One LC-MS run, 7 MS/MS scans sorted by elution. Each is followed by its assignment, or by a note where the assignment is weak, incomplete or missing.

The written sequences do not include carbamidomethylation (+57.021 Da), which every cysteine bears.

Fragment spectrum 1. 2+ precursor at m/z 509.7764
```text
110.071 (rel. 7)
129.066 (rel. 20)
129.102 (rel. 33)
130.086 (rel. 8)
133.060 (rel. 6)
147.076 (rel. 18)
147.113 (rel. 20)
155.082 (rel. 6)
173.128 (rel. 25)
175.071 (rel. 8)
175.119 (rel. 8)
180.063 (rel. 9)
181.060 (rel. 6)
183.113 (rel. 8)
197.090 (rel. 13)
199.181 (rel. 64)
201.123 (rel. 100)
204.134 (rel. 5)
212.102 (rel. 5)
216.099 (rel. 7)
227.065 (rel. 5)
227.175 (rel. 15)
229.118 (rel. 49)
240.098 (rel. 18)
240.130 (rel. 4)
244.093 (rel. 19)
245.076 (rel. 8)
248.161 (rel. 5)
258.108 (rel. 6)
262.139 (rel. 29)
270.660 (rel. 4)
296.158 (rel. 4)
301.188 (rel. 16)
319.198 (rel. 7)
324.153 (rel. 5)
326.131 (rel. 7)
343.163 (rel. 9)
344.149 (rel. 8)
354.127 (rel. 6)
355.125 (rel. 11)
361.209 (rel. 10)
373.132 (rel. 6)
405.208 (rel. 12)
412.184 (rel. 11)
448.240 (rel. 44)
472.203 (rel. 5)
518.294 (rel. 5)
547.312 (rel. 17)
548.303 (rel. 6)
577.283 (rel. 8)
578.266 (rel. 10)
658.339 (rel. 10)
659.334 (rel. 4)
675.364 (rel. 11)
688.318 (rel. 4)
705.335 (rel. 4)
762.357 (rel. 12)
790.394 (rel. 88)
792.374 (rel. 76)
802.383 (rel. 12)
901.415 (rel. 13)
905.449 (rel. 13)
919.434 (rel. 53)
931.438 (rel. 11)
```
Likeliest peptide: LLSQEEATK [0.99]
Elemental formula: C43H75N11O17
Monoisotopic mass: 1017.5342 Da
Precursor mass error: +3.9 ppm
Backbone bonds with an ion: 8 of 8
Order taken from the database: none
Fragment assignments: y1 at 147.113, y2 at 248.161, y3 at 319.198, y4 at 448.240, y5 at 577.283, y6 at 705.335, y7 at 792.374, y8 at 905.449, b2 at 227.175, y1-H2O at 129.102, y1-NH3 at 130.086, y3-H2O at 301.188, y6-NH3 at 688.318, a2 at 199.181
Looks chimeric with: VEDQVSVDK/2 at m/z 509.76, with b2 at 229.118, y2 at 262.139, y3 at 361.209, b4 at 472.203, y5 at 547.312, y6 at 675.364, y7 at 790.394, y8 at 919.434

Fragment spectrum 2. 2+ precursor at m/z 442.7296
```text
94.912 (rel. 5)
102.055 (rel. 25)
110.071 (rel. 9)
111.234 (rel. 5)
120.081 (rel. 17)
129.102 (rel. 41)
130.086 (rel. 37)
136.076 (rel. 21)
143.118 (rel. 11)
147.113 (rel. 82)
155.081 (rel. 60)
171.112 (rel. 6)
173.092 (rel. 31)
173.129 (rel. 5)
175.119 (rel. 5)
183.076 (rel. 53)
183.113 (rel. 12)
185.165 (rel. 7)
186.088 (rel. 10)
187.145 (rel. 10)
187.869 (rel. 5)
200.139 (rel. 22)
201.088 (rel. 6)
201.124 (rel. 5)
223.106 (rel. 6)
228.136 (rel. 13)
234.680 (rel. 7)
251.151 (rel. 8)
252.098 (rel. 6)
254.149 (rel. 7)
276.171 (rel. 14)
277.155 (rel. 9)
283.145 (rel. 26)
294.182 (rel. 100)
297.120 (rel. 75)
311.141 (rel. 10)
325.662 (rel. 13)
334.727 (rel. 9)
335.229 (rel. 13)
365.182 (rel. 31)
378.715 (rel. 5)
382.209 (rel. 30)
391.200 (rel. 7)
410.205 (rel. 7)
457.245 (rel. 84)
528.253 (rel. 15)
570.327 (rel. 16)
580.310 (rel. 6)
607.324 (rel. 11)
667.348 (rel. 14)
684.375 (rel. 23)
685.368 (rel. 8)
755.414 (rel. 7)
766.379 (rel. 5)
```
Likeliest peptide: EANIYFK [0.95]
Elemental formula: C42H61N9O12
Monoisotopic mass: 883.4440 Da
Precursor mass error: +0.8 ppm
Backbone bonds with an ion: 6 of 6
Order taken from the database: none
Fragment assignments: y1 at 147.113, y2 at 294.182, y3 at 457.245, y4 at 570.327, y5 at 684.375, y6 at 755.414, b2 at 201.088, y1-H2O at 129.102, y1-NH3 at 130.086, y2-H2O at 276.171, y2-NH3 at 277.155, y5-NH3 at 667.348, b2-H2O at 183.076, b3-H2O at 297.120, b4-H2O at 410.205, a1 at 102.055, a2 at 173.092, int(AN) at 186.088, int(NI-CO) at 200.139, int(NI) at 228.136, int(YF-CO) at 283.145, int(YF) at 311.141, int(NIY) at 391.200, immonium F at 120.081, immonium Y at 136.076

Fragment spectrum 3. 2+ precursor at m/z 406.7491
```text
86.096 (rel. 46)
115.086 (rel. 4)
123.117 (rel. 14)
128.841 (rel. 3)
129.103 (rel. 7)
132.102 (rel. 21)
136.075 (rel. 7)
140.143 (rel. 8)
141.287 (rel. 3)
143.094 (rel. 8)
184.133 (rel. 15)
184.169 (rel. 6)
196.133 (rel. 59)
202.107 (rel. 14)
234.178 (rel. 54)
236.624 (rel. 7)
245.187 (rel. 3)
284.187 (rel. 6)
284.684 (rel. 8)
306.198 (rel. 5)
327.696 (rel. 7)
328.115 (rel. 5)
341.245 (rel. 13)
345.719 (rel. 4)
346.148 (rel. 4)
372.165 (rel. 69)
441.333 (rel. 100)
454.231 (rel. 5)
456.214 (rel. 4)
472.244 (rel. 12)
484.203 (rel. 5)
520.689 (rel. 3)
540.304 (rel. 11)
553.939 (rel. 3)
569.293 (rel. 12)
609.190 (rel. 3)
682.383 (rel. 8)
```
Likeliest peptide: unassigned

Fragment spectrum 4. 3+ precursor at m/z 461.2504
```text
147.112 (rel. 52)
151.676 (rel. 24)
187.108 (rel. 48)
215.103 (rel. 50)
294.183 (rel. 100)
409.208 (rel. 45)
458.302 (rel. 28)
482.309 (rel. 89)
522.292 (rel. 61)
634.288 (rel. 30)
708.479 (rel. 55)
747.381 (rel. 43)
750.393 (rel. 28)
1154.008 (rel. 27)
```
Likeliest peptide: IKENFDILDFK [0.98]
Elemental formula: C65H100N14O19
Monoisotopic mass: 1380.7289 Da
Precursor mass error: +0.3 ppm
Backbone bonds with an ion: 6 of 10
Order taken from the database: I1-F5
Fragment assignments: y1 at 147.112, y2 at 294.183, y3 at 409.208, y4 at 522.292, y6 at 750.393, b6 at 747.381

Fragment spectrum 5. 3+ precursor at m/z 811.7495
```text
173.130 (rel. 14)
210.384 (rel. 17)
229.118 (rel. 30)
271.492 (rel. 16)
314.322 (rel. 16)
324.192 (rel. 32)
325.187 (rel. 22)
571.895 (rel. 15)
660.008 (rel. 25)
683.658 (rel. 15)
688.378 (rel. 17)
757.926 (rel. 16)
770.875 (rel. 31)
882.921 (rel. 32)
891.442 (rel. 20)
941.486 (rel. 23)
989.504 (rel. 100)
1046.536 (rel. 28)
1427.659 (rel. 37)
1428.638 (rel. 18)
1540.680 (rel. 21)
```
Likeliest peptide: [+42.0106]-VSLNPVQILSAEAEHDKAENAR [0.90]
Elemental formula: C103H169N31O37
Monoisotopic mass: 2432.2296 Da
Precursor mass error: -1.2 ppm
Backbone bonds with an ion: 7 of 21
Order taken from the database: V1-S2, P5-V6, Q7-I8, S10-D16, K17-R22
Fragment assignments: y6 at 688.378, y13 at 1427.659, y14++ at 770.875, y16++ at 891.442, y18++ at 989.504, y19++ at 1046.536, b2 at 229.118, y16-NH3++ at 882.921, b3-H2O at 324.192, int(LNP) at 325.187

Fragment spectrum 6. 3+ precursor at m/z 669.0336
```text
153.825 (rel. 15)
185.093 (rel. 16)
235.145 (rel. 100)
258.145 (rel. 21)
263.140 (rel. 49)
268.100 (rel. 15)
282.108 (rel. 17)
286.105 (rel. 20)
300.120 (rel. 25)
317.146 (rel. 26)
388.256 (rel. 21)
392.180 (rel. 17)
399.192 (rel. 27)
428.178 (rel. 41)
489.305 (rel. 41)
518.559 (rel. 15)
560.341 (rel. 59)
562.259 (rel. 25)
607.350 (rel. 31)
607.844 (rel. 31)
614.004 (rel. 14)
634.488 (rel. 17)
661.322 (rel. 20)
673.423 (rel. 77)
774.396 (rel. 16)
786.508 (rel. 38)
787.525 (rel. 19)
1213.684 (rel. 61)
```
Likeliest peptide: VYIDSTLPSDQLLATLQK [0.90]
Elemental formula: C90H149N21O30
Monoisotopic mass: 2004.0779 Da
Precursor mass error: +0.5 ppm
Backbone bonds with an ion: 7 of 17
Order taken from the database: V1-Y2, I3-L7, P8-Q11, L16-K18
Fragment assignments: y3 at 388.256, y4 at 489.305, y5 at 560.341, y6 at 673.423, y7 at 786.508, y11 at 1213.684, y11++ at 607.350, b2 at 263.140, y2-NH3 at 258.145, b6-H2O at 661.322, b7-H2O at 774.396, a2 at 235.145, int(PS) at 185.093, int(PSD-H2O) at 282.108, int(PSD) at 300.120, int(YID) at 392.180, int(PSDQ) at 428.178

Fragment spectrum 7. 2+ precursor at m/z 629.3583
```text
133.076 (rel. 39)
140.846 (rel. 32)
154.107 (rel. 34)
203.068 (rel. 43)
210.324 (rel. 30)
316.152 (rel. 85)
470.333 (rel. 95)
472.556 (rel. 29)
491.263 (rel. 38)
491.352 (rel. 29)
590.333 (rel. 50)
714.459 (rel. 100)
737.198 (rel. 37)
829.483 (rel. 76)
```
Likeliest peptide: SDLLDPFPLLK [0.98]
Elemental formula: C60H96N12O17
Monoisotopic mass: 1256.7016 Da
Precursor mass error: +0.3 ppm
Backbone bonds with an ion: 5 of 10
Order taken from the database: S1-D2, P6-F7, P8-K11
Fragment assignments: y4 at 470.333, y6 at 714.459, y7 at 829.483, b2 at 203.068, b3 at 316.152

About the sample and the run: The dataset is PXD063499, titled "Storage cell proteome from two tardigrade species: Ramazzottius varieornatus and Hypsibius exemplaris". Species listed for the study: Ramazzottius varieornatus and Hypsibius exemplaris. Sample conditions: material: storage cells; treatment: starved 48 h. Digest: trypsin. MS instrument: Orbitrap Exploris 480 | fragmentation: HCD.